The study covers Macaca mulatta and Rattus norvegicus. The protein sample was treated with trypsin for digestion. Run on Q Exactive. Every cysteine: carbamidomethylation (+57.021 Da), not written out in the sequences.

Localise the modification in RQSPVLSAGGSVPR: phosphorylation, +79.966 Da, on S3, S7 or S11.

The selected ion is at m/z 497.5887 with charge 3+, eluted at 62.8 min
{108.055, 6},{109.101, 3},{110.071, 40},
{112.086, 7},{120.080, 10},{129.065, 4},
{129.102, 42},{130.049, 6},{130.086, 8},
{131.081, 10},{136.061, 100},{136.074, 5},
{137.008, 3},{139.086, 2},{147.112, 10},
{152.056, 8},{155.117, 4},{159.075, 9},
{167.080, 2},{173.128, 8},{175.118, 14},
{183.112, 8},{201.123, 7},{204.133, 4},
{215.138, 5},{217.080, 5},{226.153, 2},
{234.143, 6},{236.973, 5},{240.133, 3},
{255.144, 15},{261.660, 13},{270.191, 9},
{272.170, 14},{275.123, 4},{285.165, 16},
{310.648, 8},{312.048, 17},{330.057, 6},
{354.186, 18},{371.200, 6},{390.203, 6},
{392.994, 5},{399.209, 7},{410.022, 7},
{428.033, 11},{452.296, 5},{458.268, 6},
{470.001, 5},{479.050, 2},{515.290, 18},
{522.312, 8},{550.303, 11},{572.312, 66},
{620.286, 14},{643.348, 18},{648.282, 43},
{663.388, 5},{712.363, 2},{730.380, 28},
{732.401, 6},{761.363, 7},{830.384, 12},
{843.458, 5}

The site is S3, that is, RQS(ph)PVLSAGGSVPR. For b5 at 648.282, y8 at 730.380 and b6 at 761.363, S3 gives a match and placement on S7 gives none. Ion evidence (y6 at 572.312, b5 at 648.282 and y8 at 730.380) fits S3, not S11.

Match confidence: near certain, 99%
Fragment matches: 175.118 [y1]; 272.170 [y2]; 458.268 [y4]; 515.290 [y5]; 572.312 [y6]; 643.348 [y7]; 730.380 [y8]; 843.458 [y9]; 285.165 [b2]; 648.282 [b5]; 761.363 [b6]; 255.144 [y2-NH3]; 712.363 [y8-H2O]; 354.186 [b3-H3PO4]; 550.303 [b5-H3PO4]; 663.388 [b6-H3PO4]; 830.384 [b7-H2O]; 620.286 [a5]; 112.086 [imm(R-NH3)]